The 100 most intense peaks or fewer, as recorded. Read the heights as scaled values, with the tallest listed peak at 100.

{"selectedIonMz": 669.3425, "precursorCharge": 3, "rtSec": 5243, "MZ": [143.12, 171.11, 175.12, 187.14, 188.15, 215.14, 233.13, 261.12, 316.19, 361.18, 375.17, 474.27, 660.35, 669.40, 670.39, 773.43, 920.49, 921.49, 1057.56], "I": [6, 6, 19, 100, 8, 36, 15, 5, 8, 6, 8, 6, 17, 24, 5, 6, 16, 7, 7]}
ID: TLTPYNTSAHFLWIGER (0.99)
Intensity explained: 91% | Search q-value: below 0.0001 | Neutral mass: 2005.006 Da | Residues the ladder does not order: T1-L2, P4-A9, G15-E16
Ions assigned: 187.14 a2 | 215.14 b2 | 175.12 y1 | 660.35 y5 | 920.49 y7 | 233.13 int. PY-CO | 375.17 int. PYN | 316.19 b3 | 188.15 a2 13C | 1057.56 y8 | 921.49 y7 13C | 361.18 y3 | 773.43 y6 | 474.27 y4 | 143.12 int. IG-CO | 171.11 int. IG | 261.12 int. PY

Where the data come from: The sample was obtained from Microbacterium sp. LEw-1055. Experimental condition: strain: Viu22. Protease: trypsin. Note that the instrument was Q Exactive HF.